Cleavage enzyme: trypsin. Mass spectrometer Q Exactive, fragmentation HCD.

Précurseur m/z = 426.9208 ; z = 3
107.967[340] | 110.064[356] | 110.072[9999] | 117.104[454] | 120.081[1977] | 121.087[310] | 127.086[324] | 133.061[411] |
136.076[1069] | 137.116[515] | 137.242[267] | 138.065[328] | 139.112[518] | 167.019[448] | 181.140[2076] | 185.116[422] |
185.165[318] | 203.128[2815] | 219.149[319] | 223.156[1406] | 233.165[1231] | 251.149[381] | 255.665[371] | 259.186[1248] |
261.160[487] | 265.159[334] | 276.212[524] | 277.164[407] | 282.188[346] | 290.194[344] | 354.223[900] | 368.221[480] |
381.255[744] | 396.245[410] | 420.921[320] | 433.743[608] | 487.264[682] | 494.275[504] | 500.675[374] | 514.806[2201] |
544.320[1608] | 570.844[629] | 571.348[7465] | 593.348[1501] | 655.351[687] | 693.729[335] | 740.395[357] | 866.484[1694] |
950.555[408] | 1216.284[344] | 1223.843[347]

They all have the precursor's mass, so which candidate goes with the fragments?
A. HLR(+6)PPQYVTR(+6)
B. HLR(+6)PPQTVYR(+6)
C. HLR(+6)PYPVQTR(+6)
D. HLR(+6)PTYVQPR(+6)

HLR(+6)PPQYVTR(+6), candidate A.

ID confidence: very strong
Labelled peaks:
| m/z | ion |
|---|---|
| 110.072 | immonium H |
| 136.076 | immonium Y |
| 181.140 | y1 |
| 223.156 | a2 |
| 251.149 | b2 |
| 255.665 | b4^2+ |
| 265.159 | y2-NH3 |
| 276.212 | internal LR(+6) |
| 282.188 | y2 |
| 368.221 | b6^2+ |
| 381.255 | y3 |
| 396.245 | b3-NH3 |
| 420.921 | parent-H2O^3+ |
| 433.743 | y7^2+ |
| 514.806 | y8^2+ |
| 544.320 | y4 |
| 571.348 | y9^2+ |
| 655.351 | y5-NH3 |
| 866.484 | y7 |